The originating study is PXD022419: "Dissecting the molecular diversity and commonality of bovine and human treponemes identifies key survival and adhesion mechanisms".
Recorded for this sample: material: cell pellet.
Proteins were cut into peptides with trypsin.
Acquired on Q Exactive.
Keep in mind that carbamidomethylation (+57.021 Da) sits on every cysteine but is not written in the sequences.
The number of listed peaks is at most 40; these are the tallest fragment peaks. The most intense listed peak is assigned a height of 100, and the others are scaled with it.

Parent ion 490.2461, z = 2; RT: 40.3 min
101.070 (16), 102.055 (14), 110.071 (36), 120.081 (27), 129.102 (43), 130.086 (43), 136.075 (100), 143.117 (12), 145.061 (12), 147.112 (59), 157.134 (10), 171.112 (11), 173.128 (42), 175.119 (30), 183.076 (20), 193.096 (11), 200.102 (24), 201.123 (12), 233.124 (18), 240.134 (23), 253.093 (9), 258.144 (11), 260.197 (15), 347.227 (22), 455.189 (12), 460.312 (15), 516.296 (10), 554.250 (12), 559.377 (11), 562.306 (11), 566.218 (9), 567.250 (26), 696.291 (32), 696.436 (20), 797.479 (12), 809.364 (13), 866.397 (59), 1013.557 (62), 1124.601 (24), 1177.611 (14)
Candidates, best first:
1. LGLENYDR: 0.99
Calculated mass: 978.4771 Da
Error: +0.6 ppm
Share of listed intensity explained: 30%
Backbone bonds with an ion: 5 of 7
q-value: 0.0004
Source protein: Holliday junction branch migration complex subunit RuvB (ruvB, A0AA87NMQ4)
Observed mass: 978.478 Da
Residues the ladder does not order: N5-D7
Peak labels:
y1 +R: 175.119
y4 +NYD: 567.250
y5 +E: 696.291
y7 +GL: 866.397
b2 +LG: 171.112
a2: 143.117
immonium E: 102.055
immonium Y: 136.075